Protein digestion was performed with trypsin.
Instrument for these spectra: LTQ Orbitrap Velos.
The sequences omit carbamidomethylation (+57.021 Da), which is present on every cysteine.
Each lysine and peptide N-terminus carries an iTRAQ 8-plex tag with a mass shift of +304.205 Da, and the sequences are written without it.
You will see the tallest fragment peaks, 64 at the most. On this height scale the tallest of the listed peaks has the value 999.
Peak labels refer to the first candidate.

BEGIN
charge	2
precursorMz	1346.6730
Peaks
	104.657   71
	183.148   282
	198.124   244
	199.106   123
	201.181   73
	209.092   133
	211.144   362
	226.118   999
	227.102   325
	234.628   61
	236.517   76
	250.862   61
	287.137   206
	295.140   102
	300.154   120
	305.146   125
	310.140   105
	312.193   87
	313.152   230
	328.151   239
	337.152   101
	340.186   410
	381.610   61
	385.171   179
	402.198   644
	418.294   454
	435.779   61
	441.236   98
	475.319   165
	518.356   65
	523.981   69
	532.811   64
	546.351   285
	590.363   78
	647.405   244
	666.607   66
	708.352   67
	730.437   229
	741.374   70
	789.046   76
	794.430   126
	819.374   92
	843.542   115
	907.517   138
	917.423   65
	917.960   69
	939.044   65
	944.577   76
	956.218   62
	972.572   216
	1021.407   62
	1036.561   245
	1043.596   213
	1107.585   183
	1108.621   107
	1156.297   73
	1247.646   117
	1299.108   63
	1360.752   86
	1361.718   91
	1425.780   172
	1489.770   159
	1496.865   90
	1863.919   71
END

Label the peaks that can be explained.
y3 +QSA at 305.15, y4 +P at 402.20, y7 +PLE at 741.37, b1 +L at 418.29, b2 +G at 475.32, b3 +A at 546.35, b4 +T at 647.41, b5 +M(ox) at 794.43, b6 +L at 907.52, b7 +E at 1036.56, b8 +A at 1107.59, y3-H2O at 287.14, y4-NH3 at 385.17, b5-CH4SO at 730.44, b8-CH4SO at 1043.60, b10-CH4SO at 1247.65, b12-CH4SO at 1489.77, a3 at 518.36, internal GLE at 300.15, internal PET-H2O at 310.14, internal TPL at 312.19, internal PET at 328.15, internal PLE at 340.19

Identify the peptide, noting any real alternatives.
LGATM(ox)LEAM(ox)GLEAPETPLEPQSA (very high)